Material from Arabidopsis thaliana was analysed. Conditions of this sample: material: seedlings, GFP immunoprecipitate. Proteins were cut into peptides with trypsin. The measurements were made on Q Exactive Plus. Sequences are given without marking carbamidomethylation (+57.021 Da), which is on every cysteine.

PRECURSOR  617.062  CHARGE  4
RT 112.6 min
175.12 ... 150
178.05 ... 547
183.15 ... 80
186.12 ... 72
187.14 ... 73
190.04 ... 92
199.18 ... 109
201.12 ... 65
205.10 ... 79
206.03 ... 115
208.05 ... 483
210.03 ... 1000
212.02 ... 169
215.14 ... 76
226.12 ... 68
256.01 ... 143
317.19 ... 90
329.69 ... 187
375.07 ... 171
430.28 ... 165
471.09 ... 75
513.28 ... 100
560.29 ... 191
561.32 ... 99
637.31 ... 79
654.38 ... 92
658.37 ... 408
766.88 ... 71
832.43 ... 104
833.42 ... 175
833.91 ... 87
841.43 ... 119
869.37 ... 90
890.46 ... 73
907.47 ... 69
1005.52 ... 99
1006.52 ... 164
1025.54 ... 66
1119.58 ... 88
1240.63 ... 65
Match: FGNAEHKPTDKPLDQEPMLAAR (confidence 90%)
Elemental formula: C107H169N31O34S | Intensity explained: 25% | Backbone bonds with an ion: 8 of 21
Fragment matches:
658.37,y6+
329.69,y6++
430.28,y4+
175.12,y1+
841.43,y15++
832.43,y15-H2O++
561.32,y5+
317.19,y3+
205.10,b2+
766.88,b14-H2O++
1240.63,y11+